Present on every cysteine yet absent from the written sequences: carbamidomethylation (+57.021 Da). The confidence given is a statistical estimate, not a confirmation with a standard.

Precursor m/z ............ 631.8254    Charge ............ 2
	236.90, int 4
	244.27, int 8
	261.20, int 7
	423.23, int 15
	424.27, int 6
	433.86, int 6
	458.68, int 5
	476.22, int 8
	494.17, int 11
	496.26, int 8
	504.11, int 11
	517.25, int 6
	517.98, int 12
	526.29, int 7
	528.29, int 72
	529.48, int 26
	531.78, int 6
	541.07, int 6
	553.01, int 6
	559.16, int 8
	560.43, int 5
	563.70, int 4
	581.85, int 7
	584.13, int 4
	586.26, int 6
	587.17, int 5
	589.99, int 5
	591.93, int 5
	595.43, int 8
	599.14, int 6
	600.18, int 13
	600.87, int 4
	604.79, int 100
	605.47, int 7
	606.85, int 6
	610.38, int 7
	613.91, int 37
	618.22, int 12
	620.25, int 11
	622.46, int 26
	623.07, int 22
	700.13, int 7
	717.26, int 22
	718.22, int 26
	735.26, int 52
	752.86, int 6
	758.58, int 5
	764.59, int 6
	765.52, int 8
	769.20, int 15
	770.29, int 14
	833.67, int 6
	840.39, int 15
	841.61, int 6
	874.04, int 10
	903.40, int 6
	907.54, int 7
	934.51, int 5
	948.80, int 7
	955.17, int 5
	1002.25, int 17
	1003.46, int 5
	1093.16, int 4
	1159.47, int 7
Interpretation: SGYDAQLPAVNK (99%)
Elemental formula: C55H87N15O19 | Monoisotopic mass: 1261.6303 Da | Precursor mass error: +4.7 ppm | Explained intensity: 39% | Backbone bonds with an ion: 5 of 11 | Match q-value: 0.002 | Measured neutral mass: 1261.636 Da | Residues the ladder does not order: S1-D4, Q6-L7, P8-A9, N11-K12
Ion assignments: {"y2": 261.20, "b4": 423.23, "b5-H2O": 476.22, "b5": 494.17, "y5": 528.29, "y5 M+1": 529.48, "precursor-H2O++": 623.07, "b7-H2O": 717.26, "b7-NH3": 718.22, "b7": 735.26, "y7": 769.20, "y8": 840.39, "b9": 903.40, "b10": 1002.25}

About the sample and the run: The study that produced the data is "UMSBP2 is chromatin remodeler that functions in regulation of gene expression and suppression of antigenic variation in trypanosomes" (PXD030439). Source species: Trypanosoma brucei. Sample conditions: material: cell lysate; treatment: affinity pull-down with TbUMSBP2 bait; extract: high-salt eluate, SDS-PAGE gel band, tryptic digest. Proteins were subjected to digestion with trypsin. Precursors were fragmented using CID; instrument: LTQ Orbitrap. Fragment tolerance: 0.5 m/z.